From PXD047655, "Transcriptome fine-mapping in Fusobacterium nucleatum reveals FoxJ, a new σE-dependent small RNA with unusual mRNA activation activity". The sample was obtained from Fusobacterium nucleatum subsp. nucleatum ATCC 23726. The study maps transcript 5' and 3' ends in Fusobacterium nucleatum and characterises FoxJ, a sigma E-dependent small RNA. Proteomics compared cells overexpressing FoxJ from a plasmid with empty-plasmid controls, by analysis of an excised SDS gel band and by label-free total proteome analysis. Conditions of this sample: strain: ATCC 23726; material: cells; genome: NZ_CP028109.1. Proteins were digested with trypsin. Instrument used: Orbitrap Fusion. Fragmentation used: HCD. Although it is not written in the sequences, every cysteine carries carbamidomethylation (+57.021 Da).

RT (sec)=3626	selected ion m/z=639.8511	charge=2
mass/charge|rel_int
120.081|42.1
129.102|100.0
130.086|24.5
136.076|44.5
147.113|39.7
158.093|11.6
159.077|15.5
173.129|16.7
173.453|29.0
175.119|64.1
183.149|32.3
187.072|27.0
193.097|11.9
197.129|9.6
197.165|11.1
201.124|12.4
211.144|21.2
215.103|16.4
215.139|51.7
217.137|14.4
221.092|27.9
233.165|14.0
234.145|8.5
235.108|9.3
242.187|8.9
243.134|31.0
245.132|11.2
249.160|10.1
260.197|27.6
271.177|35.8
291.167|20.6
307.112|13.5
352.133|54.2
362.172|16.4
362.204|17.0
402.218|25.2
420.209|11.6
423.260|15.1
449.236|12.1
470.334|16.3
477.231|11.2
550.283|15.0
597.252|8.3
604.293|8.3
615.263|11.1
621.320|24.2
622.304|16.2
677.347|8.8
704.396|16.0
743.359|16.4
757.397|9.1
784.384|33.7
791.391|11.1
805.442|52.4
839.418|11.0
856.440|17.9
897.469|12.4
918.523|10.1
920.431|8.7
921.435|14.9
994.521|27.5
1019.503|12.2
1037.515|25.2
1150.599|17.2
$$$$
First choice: KLEEENLYLK - 99%
Modifications: none
Mass error: +0.7 ppm
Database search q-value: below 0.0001
Protein's organism: Fusobacterium nucleatum
Residues whose order the peaks leave open: E3-N6
Peaks accounted for:
* 129.102 = y(1)-H2O
* 130.086 = y(1)-NH3
* 136.076 = Y immonium
* 147.113 = y(1)
* 242.187 = b(2)
* 260.197 = y(2)
* 420.209 = b(7)-NH3^2
* 423.260 = y(3)
* 743.359 = b(6)
* 839.418 = b(7)-NH3
* 856.440 = b(7)
* 1019.503 = b(8)
* 1037.515 = y(8)
* 1150.599 = y(9)
Looks chimeric with: ELIENSLDAGSK, charge 2, m/z 638.33; its peaks: y(2) 234.145, b(2) 243.134, y(3) 291.167, y(4) 362.204, y(5) 477.231, y(7) 677.347, y(8) 791.391, y(9) 920.431